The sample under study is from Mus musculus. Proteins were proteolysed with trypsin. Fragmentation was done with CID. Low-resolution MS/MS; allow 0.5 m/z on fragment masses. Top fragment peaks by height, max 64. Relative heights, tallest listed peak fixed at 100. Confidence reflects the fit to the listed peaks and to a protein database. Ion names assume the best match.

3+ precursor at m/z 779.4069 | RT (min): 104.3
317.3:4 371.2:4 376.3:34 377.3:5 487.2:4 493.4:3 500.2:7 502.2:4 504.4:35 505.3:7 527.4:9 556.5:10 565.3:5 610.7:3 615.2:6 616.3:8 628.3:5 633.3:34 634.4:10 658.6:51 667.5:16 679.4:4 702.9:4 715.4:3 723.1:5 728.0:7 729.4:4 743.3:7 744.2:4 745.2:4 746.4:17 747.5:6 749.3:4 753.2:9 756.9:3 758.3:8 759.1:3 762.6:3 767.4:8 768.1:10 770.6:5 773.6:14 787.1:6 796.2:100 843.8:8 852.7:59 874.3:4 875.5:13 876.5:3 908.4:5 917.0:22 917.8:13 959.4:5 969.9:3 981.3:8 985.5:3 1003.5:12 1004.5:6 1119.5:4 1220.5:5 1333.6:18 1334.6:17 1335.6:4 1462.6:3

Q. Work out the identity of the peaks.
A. 376.3 -> y1, 504.4 -> y2, 633.3 -> y3, 746.4 -> y4, 875.5 -> y5, 1003.5 -> y6, 527.4 -> b3, 715.4 -> b5, 959.4 -> b7, 1119.5 -> b8, 1220.5 -> b9, 610.7 -> b9(2+), 1333.6 -> b10, 667.5 -> b10(2+), 796.2 -> b12(2+), 852.7 -> b13(2+), 917.0 -> b14(2+), 981.3 -> b15(2+), 616.3 -> y3-17, 985.5 -> y6-18, 658.6 -> b10-18(2+), 773.6 -> p-18(3+), 377.3 -> y1 M+1, 505.3 -> y2 M+1, 634.4 -> y3 M+1, 747.5 -> y4 M+1, 876.5 -> y5 M+1, 1004.5 -> y6 M+1, 1334.6 -> b10 M+1

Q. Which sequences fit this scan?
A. [TMT6plex]-SPLSTDEC[Carbamidomethyl]TIQELEQK[TMT6plex], 99%

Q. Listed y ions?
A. y1, y2, y3, y4, y5 and y6.

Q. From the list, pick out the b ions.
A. b3, b5, b7, b8, b9, b10, b12, b13, b14 and b15.

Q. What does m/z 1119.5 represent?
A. The signal at m/z 1119.5 corresponds to b8, namely the first 8 residues (SPLSTDEC), charge 1+.

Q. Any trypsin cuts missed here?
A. The peptide contains none.